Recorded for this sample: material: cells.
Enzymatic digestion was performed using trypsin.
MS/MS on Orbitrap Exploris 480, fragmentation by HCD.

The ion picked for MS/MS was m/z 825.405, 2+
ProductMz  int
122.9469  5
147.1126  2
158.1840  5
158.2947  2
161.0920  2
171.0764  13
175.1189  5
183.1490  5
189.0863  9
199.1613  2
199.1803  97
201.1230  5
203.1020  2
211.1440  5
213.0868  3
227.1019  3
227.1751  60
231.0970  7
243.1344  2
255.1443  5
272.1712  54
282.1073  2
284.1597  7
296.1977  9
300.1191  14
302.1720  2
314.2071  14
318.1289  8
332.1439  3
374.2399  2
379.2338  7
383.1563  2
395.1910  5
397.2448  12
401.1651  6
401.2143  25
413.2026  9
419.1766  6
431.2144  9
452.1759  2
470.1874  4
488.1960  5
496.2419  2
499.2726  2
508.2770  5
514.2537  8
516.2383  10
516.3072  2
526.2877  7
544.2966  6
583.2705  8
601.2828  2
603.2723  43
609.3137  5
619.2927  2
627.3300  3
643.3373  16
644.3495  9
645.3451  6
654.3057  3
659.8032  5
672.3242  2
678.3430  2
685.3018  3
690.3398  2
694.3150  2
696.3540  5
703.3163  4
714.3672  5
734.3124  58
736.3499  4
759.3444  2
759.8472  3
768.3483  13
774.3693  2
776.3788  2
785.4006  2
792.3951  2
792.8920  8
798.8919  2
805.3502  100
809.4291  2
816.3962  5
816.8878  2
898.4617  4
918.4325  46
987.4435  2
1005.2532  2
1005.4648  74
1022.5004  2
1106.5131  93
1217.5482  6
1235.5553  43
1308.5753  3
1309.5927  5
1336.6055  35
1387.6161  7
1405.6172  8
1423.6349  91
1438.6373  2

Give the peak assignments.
{"175.1189": "y1+", "272.1712": "y2+", "401.2143": "y3+", "516.2383": "y4+", "603.2723": "y5+", "734.3124": "y6+", "805.3502": "y7+", "918.4325": "y8+", "1005.4648": "y9+", "1106.5131": "y10+", "1235.5553": "y11+", "1336.6055": "y12+", "1423.6349": "y13+", "227.1751": "b2+", "314.2071": "b3+", "544.2966": "b5+", "645.3451": "b6+", "255.1443": "y2-NH3+", "1217.5482": "y11-H2O+", "659.8032": "y12-H2O++", "1405.6172": "y13-H2O+", "703.3163": "y13-H2O++", "296.1977": "b3-H2O+", "397.2448": "b4-H2O+", "526.2877": "b5-H2O+", "627.3300": "b6-H2O+", "714.3672": "b7-H2O+", "199.1803": "a2+", "816.3962": "precursor-H2O++", "816.8878": "precursor-NH3++", "161.0920": "internal ST-CO", "171.0764": "internal ST-H2O", "189.0863": "internal ST", "201.1230": "internal LS", "203.1020": "internal TE-CO", "213.0868": "internal TE-H2O", "227.1019": "internal EP", "231.0970": "internal TE", "284.1597": "internal LST-H2O", "300.1191": "internal STE-H2O", "302.1720": "internal LST", "318.1289": "internal STE", "332.1439": "internal TET", "419.1766": "internal STET", "431.2144": "internal LSTE"}

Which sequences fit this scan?
LLSTETSLAMSDEPR
Confidence: confident